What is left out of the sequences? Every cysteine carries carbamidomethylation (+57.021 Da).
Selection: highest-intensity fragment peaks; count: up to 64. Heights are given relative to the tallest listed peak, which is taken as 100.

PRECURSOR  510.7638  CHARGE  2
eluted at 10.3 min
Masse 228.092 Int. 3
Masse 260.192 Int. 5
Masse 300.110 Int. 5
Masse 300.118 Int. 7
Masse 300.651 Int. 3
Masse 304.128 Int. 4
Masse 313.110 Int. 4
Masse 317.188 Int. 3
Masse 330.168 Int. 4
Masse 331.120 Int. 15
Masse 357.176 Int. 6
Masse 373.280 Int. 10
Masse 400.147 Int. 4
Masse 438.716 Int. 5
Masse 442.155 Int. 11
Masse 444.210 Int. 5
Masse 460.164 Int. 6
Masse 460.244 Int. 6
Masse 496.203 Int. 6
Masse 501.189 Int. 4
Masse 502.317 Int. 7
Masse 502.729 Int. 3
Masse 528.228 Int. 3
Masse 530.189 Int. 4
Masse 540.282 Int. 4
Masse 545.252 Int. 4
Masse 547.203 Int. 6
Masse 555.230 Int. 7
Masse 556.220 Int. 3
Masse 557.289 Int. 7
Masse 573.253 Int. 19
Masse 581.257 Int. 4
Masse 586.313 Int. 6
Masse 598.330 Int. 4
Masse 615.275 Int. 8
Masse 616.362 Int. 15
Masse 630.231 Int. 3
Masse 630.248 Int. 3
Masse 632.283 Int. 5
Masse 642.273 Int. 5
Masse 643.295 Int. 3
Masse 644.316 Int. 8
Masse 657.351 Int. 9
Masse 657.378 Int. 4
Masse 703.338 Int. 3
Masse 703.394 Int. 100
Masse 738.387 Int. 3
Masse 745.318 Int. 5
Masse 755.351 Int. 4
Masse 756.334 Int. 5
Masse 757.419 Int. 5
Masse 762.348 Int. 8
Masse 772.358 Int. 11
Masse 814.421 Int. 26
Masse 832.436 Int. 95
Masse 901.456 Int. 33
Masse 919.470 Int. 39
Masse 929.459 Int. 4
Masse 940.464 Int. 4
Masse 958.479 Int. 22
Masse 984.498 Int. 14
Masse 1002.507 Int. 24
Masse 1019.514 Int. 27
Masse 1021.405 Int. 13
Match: TSESNELLK
Reliability: 99%
Calculated monoisotopic mass: 1019.5135 Da | Precursor mass error: -0.4 ppm | Explained intensity: 51% | Backbone bonds with an ion: 7 of 8 | Protein match: Transcription initiation factor TFIID subunit 2 (TAF2, P23255) | Position in protein: 827-835 | Neutral mass: 1019.513 Da
Assigned peaks: y_2 = 260.192; b_3-H2O = 300.118; internal NEL = 357.176; y_3 = 373.280; internal ESNE = 460.164; y_8++ = 460.244; b_5-H2O = 501.189; y_4 = 502.317; y_5 = 616.362; b_6-H2O = 630.231; y_6 = 703.394; y_7-H2O = 814.421; y_7 = 832.436; y_8-H2O = 901.456; y_8 = 919.470

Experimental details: Taxon: Saccharomyces cerevisiae. Vacuoles were isolated from wild-type and vps35 deletion Saccharomyces cerevisiae grown to stationary phase and analysed by label-free proteomics. The aim was to identify retromer cargoes that accumulate in vacuoles when the retromer subunit Vps35 is missing. Experimental condition: strain: BY4741; material: isolated vacuoles; genotype: vps35 deletion; time: stationary phase. The digesting enzyme was trypsin. Source instrument: timsTOF Pro.